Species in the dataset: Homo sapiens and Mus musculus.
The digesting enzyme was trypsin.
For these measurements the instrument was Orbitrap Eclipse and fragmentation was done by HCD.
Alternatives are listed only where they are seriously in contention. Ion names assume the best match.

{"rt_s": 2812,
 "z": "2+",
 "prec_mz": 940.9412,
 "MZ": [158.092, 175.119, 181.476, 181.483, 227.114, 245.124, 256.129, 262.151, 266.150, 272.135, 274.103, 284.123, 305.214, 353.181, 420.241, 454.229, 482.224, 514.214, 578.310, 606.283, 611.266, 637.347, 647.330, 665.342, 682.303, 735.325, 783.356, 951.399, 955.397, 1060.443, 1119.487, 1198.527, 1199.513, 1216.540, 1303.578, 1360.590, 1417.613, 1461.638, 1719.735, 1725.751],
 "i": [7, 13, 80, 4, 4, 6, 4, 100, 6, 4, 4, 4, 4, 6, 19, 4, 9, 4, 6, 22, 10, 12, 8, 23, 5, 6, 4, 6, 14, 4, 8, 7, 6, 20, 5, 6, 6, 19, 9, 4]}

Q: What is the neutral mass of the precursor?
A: 1879.868 Da, found by subtracting 1.00728 from the m/z and multiplying the difference by 2.

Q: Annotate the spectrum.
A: 175.119 -> y1; 262.151 -> y2; 606.283 -> y6; 735.325 -> y7; 951.399 -> y9; 1119.487 -> y11; 1216.540 -> y12; 1303.578 -> y13; 1360.590 -> y14; 1461.638 -> y15; 420.241 -> b1; 578.310 -> b3; 665.342 -> b4; 158.092 -> y1-NH3; 245.124 -> y2-NH3; 1198.527 -> y12-H2O; 1199.513 -> y12-NH3; 647.330 -> b4-H2O; 637.347 -> a4; 256.129 -> internal PAS; 266.150 -> internal PPA; 274.103 -> internal TGD; 353.181 -> internal SPPA; 482.224 -> internal PPASE; 514.214 -> internal PASEE; 611.266 -> internal PPASEE; 305.214 -> intact tag

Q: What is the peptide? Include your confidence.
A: [TMTpro]-DTGSPPASEEATGDSR [99%]